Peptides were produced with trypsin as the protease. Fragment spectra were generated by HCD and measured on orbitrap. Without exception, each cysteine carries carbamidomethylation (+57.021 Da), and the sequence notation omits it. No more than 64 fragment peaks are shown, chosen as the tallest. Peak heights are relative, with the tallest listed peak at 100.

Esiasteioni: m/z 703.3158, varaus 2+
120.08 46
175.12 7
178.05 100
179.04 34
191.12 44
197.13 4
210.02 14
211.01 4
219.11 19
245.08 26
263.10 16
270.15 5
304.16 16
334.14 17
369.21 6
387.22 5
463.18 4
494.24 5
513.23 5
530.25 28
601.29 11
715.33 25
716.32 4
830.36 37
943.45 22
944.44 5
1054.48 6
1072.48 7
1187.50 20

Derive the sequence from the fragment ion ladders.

The precursor appears at m/z 703.3158 with charge 2+; its neutral mass is 1404.617 Da.

y ladder, read from the C-terminal end, beginning with water plus a proton (19.018):
y1 175.12: +156.10 = R
y2 304.16: +129.04 = E
y4 530.25: +226.09 = a gap, perhaps E + P
y5 601.29: +71.04 = A
y6 715.33: +114.04 = N
y7 830.36: +115.03 = D
y8 943.45: +113.09 = L/I
y9 1072.48: +129.03 = a gap consistent with E
y10 1187.50: +115.02 = D
Last y ion to whole peptide (MH+): 218.12 = a gap, perhaps A + F

From a start of one proton (1.007), the b ions read from the N-terminal end:
b2 219.11: +218.10 = a gap, perhaps A + F
b3 334.14: +115.03 = D
b4 463.18: +129.04 = a gap consistent with E

That gives <gap 218.10>D<gap 129.04>LDNA<gap 226.09>ER; these steps do not settle the rest. L = Leu or Ile.

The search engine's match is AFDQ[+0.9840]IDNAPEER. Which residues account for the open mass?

218.10 Da is AF, whose residues add up to 218.106.
129.04 Da is Q[+0.9840], whose residues add up to 129.043.
226.09 Da is PE, whose residues add up to 226.095.
The peptide's calculated mass is 1404.616 Da.

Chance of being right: 0.99
Peak assignments: {"immonium F": 120.08, "y(1)": 175.12, "a(2)": 191.12, "b(2)": 219.11, "internal DQ[+0.9840]": 245.08, "internal FD": 263.10, "y(2)": 304.16, "b(3)": 334.14, "b(4)": 463.18, "y(4)-NH3": 513.23, "y(4)": 530.25, "y(5)": 601.29, "y(6)": 715.33, "y(7)": 830.36, "y(8)": 943.45, "y(9)-H2O": 1054.48, "y(9)": 1072.48, "y(10)": 1187.50}